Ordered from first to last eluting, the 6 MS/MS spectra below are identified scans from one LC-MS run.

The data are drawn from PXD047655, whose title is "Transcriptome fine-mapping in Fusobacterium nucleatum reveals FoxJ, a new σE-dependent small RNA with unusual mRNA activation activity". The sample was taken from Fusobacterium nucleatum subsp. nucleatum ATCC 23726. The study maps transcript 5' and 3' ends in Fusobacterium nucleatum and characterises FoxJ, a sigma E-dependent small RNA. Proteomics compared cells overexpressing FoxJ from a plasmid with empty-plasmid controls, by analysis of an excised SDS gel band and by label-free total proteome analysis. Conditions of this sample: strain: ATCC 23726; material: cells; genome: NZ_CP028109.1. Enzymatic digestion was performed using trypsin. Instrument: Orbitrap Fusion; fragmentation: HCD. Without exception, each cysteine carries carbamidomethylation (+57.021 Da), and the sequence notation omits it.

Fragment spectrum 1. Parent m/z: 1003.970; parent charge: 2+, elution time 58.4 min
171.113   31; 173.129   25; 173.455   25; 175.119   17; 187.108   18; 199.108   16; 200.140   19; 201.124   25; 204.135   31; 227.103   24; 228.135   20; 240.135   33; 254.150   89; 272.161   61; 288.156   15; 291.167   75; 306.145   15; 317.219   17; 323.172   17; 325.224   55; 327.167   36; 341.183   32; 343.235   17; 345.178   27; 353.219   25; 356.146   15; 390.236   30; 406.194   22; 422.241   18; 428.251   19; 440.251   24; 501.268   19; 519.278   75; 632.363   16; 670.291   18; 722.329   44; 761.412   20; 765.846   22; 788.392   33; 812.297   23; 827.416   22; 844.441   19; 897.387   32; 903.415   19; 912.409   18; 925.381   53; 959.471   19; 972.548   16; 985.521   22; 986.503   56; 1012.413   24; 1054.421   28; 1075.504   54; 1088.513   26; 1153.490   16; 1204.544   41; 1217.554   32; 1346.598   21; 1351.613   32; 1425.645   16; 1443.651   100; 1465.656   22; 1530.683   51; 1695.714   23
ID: IAKDNNFEATDEELNQR
Est. probability: 0.90
Modifications: none | Molecular formula: C83H131N25O33 | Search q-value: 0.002 | Protein: Trigger factor (tig, Q8R5Z2) | Order not fixed by the main ion series: I1-D4, A9-T10, E12-Q16
Peaks accounted for: 175.119 -> y1 | 428.251 -> b4 | 788.392 -> y6 | 903.415 -> y7 | 1075.504 -> y9 | 1204.544 -> y10 | 1351.613 -> y11 | 1465.656 -> y12

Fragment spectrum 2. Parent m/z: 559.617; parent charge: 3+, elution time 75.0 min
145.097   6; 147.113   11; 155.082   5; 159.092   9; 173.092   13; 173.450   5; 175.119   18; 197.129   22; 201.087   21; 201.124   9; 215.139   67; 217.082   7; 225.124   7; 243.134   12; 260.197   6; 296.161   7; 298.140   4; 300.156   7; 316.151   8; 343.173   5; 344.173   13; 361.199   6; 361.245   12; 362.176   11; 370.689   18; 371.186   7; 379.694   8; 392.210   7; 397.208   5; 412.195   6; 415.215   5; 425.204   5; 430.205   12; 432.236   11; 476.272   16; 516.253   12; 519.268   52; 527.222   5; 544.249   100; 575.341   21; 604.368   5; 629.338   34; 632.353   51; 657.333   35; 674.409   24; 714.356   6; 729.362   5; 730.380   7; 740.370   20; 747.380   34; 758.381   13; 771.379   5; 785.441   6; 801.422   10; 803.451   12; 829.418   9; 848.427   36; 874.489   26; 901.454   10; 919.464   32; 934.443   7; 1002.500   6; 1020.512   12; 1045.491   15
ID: RDASNLTATDISAWR
Est. probability: 0.99
Modifications: none | Molecular formula: C70H113N23O25 | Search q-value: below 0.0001 | Protein: Hep/Hag repeat protein (HMPREF0397_0591, D5RBK6) | Order not fixed by the main ion series: R1-A3
Peaks accounted for: 145.097 -> int. TA-CO | 155.082 -> int. TA-H2O | 159.092 -> Imm-W | 173.092 -> int. TA | 175.119 -> y1 | 197.129 -> int. LT-H2O | 201.124 -> int. IS | 215.139 -> int. LT | 217.082 -> int. TD | 298.140 -> int. DIS-H2O | 316.151 -> int. DIS | 343.173 -> b3 | 344.173 -> y2-NH3 | 361.199 -> y2 | 370.689 -> b7-H2O²⁺ | 379.694 -> b7²⁺ | 412.195 -> b4-H2O | 415.215 -> b8²⁺ | 430.205 -> b4 | 432.236 -> y3 | 516.253 -> a5 | 519.268 -> y4 | 527.222 -> b5-NH3 | 544.249 -> b5 | 629.338 -> a6 | 632.353 -> y5 | 657.333 -> b6 | 729.362 -> y6-H2O | 730.380 -> a7 | 740.370 -> b7-H2O | 747.380 -> y6 | 758.381 -> b7 | 801.422 -> a8 | 829.418 -> b8 | 848.427 -> y7 | 901.454 -> y8-H2O | 919.464 -> y8 | 1002.500 -> y9-H2O | 1020.512 -> y9 | 1045.491 -> b10
Another precursor seems to contribute: EIAEVVDTLK, charge 2, m/z 558.81; its peaks: 147.113 -> y1 | 243.134 -> b2 | 260.197 -> y2 | 361.245 -> y3 | 476.272 -> y4 | 575.341 -> y5 | 674.409 -> y6 | 803.451 -> y7 | 874.489 -> y8

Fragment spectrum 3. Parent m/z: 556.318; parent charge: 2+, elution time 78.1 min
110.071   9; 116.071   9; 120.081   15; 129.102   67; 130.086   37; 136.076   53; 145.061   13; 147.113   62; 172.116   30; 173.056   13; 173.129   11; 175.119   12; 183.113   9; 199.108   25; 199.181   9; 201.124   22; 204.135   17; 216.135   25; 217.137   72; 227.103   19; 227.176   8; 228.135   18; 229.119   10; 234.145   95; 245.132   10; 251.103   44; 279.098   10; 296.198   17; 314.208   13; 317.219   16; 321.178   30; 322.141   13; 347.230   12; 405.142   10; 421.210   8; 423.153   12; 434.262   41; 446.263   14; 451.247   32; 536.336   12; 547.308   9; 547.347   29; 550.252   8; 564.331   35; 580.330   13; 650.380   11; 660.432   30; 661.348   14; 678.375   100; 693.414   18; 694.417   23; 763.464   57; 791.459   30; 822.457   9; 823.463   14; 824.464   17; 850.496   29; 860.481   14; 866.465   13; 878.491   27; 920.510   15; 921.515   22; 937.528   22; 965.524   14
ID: RFFLNLSSK
Est. probability: 0.99
Modifications: none | Molecular formula: C52H82N14O13 | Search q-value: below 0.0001 | Protein: Hydrolase, alpha/beta domain protein (HMPREF0397_0645, D5RBR0) | Order not fixed by the main ion series: R1-F3
Peaks accounted for: 120.081 -> Imm-F | 129.102 -> y1-H2O | 130.086 -> y1-NH3 | 147.113 -> y1 | 216.135 -> y2-H2O | 234.145 -> y2 | 321.178 -> y3 | 434.262 -> y4 | 451.247 -> b3 | 536.336 -> a4 | 547.308 -> precursor-H2O²⁺ | 564.331 -> b4 | 650.380 -> a5 | 661.348 -> b5-NH3 | 678.375 -> b5 | 763.464 -> a6 | 791.459 -> b6 | 850.496 -> a7 | 860.481 -> b7-H2O | 878.491 -> b7 | 937.528 -> a8 | 965.524 -> b8

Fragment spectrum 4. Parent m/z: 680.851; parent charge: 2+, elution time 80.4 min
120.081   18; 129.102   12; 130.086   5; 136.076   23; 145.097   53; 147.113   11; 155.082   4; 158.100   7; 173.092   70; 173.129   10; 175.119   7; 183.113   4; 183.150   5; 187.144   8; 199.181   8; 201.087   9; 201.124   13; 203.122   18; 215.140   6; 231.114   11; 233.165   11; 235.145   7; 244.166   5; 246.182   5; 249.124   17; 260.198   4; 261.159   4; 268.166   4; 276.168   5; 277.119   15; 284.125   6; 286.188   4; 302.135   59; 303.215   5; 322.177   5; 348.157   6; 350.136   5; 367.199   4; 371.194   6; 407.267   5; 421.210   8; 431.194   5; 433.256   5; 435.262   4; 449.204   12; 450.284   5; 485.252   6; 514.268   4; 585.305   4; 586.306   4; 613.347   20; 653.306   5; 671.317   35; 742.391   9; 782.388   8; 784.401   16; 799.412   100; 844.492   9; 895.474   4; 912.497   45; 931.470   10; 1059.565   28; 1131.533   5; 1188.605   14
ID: TAEFIGEYFRK
Est. probability: 0.99
Modifications: none | Molecular formula: C64H93N15O18 | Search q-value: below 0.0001 | Protein: Single-stranded DNA-binding protein (ssb, Q8RE26) | Order not fixed by the main ion series: T1-A2
Peaks accounted for: 120.081 -> Imm-F | 129.102 -> y1-H2O | 130.086 -> y1-NH3 | 136.076 -> Imm-Y | 145.097 -> a2 | 147.113 -> y1 | 155.082 -> b2-H2O | 173.092 -> b2 | 201.087 -> int. AE | 233.165 -> int. FI-CO | 249.124 -> int. EF-CO | 261.159 -> int. FI | 277.119 -> int. EF | 284.125 -> b3-H2O | 286.188 -> y2-NH3 | 302.135 -> b3 | 303.215 -> y2 | 348.157 -> int. AEF | 350.136 -> int. GEY | 421.210 -> a4 | 431.194 -> b4-H2O | 433.256 -> y3-NH3 | 449.204 -> b4 | 450.284 -> y3 | 613.347 -> y4 | 742.391 -> y5 | 782.388 -> y6-NH3 | 799.412 -> y6 | 895.474 -> y7-NH3 | 912.497 -> y7 | 1059.565 -> y8 | 1188.605 -> y9

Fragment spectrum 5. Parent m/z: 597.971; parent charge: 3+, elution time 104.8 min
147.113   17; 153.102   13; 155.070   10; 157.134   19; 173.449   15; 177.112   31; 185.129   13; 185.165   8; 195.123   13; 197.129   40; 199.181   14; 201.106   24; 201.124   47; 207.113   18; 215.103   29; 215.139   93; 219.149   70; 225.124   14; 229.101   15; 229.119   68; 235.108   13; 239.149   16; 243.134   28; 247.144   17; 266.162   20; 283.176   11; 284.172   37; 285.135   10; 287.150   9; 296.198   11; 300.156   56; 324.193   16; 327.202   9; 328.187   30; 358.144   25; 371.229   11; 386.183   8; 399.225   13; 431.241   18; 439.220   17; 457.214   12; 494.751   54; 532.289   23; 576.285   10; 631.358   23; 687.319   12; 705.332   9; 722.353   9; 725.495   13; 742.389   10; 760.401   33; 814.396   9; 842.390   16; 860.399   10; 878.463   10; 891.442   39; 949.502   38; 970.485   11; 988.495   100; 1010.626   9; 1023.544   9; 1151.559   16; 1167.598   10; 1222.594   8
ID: ELVDLAYPMEVTFHK
Est. probability: 0.99
Modifications: none | Molecular formula: C83H126N18O24S | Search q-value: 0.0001 | Protein: PF03932 family protein CutC (cutC, D5RD77) | Order not fixed by the main ion series: E1-L2, V3-L5
Peaks accounted for: 147.113 -> y1 | 157.134 -> int. LA-CO | 185.129 -> int. LA | 201.106 -> int. PM-CO | 201.124 -> int. VT | 207.113 -> int. AY-CO | 215.103 -> int. VD | 215.139 -> a2 | 225.124 -> b2-H2O | 229.101 -> int. PM | 229.119 -> int. DL | 235.108 -> int. AY | 243.134 -> b2 | 266.162 -> y2-H2O | 284.172 -> y2 | 285.135 -> int. FH | 300.156 -> int. DLA | 324.193 -> b3-H2O | 328.187 -> int. LVD | 358.144 -> int. PME | 386.183 -> int. TFH | 399.225 -> int. VDLA | 431.241 -> y3 | 439.220 -> b4-H2O | 457.214 -> int. PMEV | 494.751 -> y8²⁺ | 532.289 -> y4 | 576.285 -> y9²⁺ | 631.358 -> y5 | 705.332 -> int. PMEVTF | 742.389 -> y6-H2O | 760.401 -> y6 | 814.396 -> b14-H2O²⁺ | 891.442 -> y7 | 970.485 -> y8-H2O | 988.495 -> y8 | 1151.559 -> y9 | 1222.594 -> y10

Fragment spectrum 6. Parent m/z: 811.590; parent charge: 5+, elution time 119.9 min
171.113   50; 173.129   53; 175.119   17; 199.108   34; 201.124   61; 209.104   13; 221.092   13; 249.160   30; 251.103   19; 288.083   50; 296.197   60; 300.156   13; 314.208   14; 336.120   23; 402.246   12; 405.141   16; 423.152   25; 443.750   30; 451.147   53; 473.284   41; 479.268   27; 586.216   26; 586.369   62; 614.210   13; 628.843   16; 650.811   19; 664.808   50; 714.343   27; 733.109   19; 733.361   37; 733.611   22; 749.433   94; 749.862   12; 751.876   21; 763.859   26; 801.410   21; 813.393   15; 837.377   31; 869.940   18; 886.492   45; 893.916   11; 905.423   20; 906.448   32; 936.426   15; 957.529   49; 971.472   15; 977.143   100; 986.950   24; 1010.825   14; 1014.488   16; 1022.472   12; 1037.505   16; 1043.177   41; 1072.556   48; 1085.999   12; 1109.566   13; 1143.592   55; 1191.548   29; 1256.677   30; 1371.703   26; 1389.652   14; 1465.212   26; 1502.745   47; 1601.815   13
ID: ISIYGDDYPTPDGTCIRDYIHVMDLADAHYLALNR
Est. probability: 0.99
Modifications: only the fixed ones | Molecular formula: C179H269N47O57S2 | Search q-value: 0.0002 | Protein: UDP-glucose 4-epimerase (galE, D5RCY1) | Order not fixed by the main ion series: I1-S2, Y4-Y8, P11-D12, G13-I20, L33-N34
Peaks accounted for: 171.113 -> int. PT-CO | 173.129 -> a2 | 175.119 -> y1 | 199.108 -> int. PT | 201.124 -> b2 | 209.104 -> int. AH | 221.092 -> int. YG | 288.083 -> int. GDD | 296.197 -> b3-H2O | 300.156 -> int. DLA | 314.208 -> b3 | 336.120 -> int. YGD | 402.246 -> y3 | 443.750 -> y7²⁺ | 451.147 -> int. YGDD | 473.284 -> y4 | 479.268 -> y8²⁺ | 586.369 -> y5 | 628.843 -> y11²⁺ | 749.433 -> y6 | 751.876 -> y13²⁺ | 801.410 -> y14²⁺ | 869.940 -> y15²⁺ | 886.492 -> y7 | 906.448 -> y23³⁺ | 957.529 -> y8 | 977.143 -> y25³⁺ | 1010.825 -> y26³⁺ | 1043.177 -> y27³⁺ | 1072.556 -> y9 | 1143.592 -> y10 | 1256.677 -> y11 | 1371.703 -> y12 | 1465.212 -> y25²⁺ | 1502.745 -> y13 | 1601.815 -> y14